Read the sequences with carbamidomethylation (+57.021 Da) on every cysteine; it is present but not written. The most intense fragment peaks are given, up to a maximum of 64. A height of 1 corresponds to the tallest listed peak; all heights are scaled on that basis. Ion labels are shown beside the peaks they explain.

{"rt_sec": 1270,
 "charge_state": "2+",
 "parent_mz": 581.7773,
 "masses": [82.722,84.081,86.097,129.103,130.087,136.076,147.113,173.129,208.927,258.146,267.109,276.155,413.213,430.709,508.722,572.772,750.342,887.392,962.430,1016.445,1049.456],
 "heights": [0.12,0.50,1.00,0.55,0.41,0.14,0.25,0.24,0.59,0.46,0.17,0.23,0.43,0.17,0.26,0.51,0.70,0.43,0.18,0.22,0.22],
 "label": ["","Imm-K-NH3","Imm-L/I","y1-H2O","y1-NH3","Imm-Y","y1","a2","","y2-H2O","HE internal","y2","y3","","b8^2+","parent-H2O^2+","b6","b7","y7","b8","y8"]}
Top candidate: LSYDRDHEK
Match confidence: 98%
Also possible: none
Bond coverage: 5 of 8
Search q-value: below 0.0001
Protein match: F420-dependent glucose-6-phosphate dehydrogenase (fgd, A0A9R0NWI9)
Neutral mass: 1161.540 Da

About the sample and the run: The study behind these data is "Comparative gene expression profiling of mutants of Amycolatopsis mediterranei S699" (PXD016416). Taxon: Amycolatopsis mediterranei S699. Conditions of this sample: material: cells. Proteolysis was carried out with trypsin. The spectra were recorded on Q Exactive.